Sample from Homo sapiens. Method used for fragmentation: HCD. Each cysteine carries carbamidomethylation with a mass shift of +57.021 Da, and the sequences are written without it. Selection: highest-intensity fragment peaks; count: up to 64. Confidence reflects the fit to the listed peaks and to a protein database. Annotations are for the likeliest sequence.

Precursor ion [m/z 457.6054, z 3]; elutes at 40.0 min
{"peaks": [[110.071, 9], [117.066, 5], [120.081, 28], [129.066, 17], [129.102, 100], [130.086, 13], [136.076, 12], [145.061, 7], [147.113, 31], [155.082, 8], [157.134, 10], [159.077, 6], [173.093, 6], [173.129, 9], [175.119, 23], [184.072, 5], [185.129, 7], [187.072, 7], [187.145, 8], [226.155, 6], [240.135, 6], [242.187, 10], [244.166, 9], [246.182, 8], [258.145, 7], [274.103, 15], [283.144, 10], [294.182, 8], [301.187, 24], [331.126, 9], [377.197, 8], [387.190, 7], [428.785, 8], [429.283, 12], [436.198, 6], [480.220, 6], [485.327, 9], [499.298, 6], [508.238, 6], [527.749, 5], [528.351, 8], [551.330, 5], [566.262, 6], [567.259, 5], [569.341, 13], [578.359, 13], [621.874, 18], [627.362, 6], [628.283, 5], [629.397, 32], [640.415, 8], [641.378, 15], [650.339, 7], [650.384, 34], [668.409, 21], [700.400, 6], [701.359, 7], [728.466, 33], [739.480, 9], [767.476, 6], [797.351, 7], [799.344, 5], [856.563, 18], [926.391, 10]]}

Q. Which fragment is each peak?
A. 147.113 = y1+ +K; 244.166 = y2+ +P; 301.187 = y3+ +G; 429.283 = y4+ +K; 528.351 = y5+ +V; 629.397 = y6+ +T; 728.466 = y7+ +V; 856.563 = y8+ +K; 428.785 = y8++; 485.327 = y9++ +L; 578.359 = y11++ +GE; 621.874 = y12++ +S; 650.384 = y13++ +G; 129.066 = b2+ +AG; 129.102 = y1-H2O+; 130.086 = y1-NH3+; 226.155 = y2-H2O+; 641.378 = y13-H2O++; 274.103 = int SGE; 331.126 = int GSGE; 387.190 = int SGEL

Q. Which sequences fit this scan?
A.
1. AGSGELKVTVKGPK, probability 0.99